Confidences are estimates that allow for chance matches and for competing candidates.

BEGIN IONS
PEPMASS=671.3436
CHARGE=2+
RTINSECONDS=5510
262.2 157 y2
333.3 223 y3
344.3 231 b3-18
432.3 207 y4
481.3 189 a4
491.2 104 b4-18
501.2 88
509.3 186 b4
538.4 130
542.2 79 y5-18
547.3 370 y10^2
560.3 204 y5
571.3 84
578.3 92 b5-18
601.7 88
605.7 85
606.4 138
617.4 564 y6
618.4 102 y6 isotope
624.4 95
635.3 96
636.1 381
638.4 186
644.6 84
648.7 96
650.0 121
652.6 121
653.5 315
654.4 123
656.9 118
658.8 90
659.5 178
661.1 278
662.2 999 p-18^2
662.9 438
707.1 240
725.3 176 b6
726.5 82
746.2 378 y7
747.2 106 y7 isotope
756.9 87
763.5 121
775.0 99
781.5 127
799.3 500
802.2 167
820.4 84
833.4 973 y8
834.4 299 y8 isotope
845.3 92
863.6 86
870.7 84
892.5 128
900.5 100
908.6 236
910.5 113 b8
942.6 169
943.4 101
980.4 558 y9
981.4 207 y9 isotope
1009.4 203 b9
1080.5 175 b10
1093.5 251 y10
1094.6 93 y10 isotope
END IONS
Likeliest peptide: FTLFSEGQVASR 99%
PTMs: none | Formula: C60H92N16O19 | Monoisotopic mass: 1340.6725 Da | Matched intensity: 55% | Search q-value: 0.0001 | Source protein: ZP domain-containing protein (A0A8W8M1E1) | Protein positions: 68-79 | Species: Magallana gigas | Neutral mass: 1340.673 Da | Residues the ladder does not order: F1-T2, S11-R12

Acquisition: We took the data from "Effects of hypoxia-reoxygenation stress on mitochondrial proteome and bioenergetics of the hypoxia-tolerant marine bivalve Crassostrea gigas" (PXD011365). The sample is from Magallana gigas. Recorded for this sample: material: gill mitochondria; extract: phosphoprotein-enriched mitochondrial proteins. The digestion used trypsin. Fragmentation mode: CID. Expect fragment mass errors of up to 0.5 m/z.